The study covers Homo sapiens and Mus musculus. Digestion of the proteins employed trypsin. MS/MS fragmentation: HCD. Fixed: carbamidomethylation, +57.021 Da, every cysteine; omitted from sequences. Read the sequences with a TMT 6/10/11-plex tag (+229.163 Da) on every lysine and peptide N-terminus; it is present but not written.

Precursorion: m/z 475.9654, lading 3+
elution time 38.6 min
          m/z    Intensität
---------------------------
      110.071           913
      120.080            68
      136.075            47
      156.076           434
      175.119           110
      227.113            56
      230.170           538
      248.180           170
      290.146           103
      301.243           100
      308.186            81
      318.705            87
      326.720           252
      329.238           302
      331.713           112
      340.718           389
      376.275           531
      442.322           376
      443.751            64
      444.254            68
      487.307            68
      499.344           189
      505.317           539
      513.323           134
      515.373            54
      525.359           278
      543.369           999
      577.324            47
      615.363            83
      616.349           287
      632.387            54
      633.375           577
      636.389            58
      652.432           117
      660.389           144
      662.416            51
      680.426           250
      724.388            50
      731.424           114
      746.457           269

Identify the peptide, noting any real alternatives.
VITHLQEK 0.99

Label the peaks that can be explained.
y1 +K = 376.275 | y2 +E = 505.317 | y3 +Q = 633.375 | y4 +L = 746.457 | b1 +V = 329.238 | b2 +I = 442.322 | b3 +T = 543.369 | b4 +H = 680.426 | b4++ = 340.718 | y2-H2O = 487.307 | y3-H2O = 615.363 | y3-NH3 = 616.349 | y3-H2O++ = 308.186 | b3-H2O = 525.359 | b4-H2O = 662.416 | b4-H2O++ = 331.713 | a1 = 301.243 | a3 = 515.373 | a4 = 652.432 | H immonium = 110.071 | tag ion = 230.170